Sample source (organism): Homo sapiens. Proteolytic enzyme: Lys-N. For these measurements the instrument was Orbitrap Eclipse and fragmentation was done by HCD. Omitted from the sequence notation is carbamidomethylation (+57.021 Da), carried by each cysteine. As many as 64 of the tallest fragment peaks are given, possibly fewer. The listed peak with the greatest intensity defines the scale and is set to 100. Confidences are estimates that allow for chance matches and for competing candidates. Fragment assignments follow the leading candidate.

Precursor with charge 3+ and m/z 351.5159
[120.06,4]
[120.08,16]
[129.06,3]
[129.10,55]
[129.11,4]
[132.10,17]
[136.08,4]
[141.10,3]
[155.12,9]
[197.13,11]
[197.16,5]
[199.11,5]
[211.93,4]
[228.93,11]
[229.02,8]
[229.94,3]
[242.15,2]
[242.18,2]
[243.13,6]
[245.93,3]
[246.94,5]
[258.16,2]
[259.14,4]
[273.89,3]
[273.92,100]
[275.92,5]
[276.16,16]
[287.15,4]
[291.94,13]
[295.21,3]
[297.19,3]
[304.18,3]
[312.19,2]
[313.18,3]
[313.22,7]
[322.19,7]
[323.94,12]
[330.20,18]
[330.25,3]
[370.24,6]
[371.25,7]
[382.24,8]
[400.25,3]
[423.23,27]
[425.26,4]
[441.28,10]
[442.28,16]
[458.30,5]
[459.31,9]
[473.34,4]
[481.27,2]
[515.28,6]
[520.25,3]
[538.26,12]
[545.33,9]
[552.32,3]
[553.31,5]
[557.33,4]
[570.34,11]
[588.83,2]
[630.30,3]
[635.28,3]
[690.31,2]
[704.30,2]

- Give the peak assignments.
  y1 +T 120.06, y2 +R 276.16, y3 +F 423.23, y4 +D 538.26, b2 +KL 242.18, b3 +A 313.22, b4 +S 400.25, b5 +D 515.28, b6 +D 630.30, y2-H2O 258.16, y2-NH3 259.14, y4-H2O 520.25, y5-H2O 635.28, b3-H2O 295.21, b4-H2O 382.24, imm. F 120.08, imm. R 129.11

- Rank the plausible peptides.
  KLASDDFRT
Confidence in the match: 99%
Lower-ranked matches: none

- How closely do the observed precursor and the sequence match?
  The mass error is -3.7 ppm, as the calculated m/z is 351.5172.

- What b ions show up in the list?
  b2, b3, b4, b5 and b6.